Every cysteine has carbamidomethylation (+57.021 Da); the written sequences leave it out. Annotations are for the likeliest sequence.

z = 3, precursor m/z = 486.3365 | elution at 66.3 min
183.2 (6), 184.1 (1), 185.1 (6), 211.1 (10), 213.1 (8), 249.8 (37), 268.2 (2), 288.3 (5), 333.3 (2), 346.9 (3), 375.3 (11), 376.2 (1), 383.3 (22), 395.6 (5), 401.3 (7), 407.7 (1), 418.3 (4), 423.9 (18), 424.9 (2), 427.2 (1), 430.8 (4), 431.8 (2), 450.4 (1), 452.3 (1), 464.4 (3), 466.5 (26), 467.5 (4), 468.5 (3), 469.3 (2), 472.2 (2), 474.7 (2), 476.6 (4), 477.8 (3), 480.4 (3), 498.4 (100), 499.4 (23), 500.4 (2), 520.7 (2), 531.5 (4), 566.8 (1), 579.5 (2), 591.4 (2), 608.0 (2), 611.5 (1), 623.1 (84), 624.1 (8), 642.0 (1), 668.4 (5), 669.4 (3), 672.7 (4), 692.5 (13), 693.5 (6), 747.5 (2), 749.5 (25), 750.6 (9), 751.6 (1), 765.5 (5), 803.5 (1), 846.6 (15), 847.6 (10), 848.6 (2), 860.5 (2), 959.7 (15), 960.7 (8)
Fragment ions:
185.1,a_2
213.1,b_2
249.8,y_4^2
288.3,y_2
346.9,b_6^2
383.3,y_7^2 or y_3-18
401.3,y_3
423.9,b_8^2
464.4,b_4-18
498.4,y_4
499.4,y_4 13C
623.1,y_11^2
668.4,y_6
669.4,y_6 13C
672.7,y_12^2
692.5,b_6
693.5,b_6 13C
765.5,y_7
846.6,b_8
847.6,b_8 13C
959.7,b_9
960.7,b_9 13C
Peptide call: LVIRPLPGLPIIR
Confidence: high
Modifications: none
Share of listed intensity explained: 70%
Observed mass: 1455.988 Da
Order not fixed by the main ion series: I3-L6, I12-R13

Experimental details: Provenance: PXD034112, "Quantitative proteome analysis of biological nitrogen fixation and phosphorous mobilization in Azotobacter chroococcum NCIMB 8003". Enzyme: trypsin. Acquisition details: instrument Orbitrap Fusion, fragmentation CID. The fragment scans are low resolution (about ±0.5 m/z).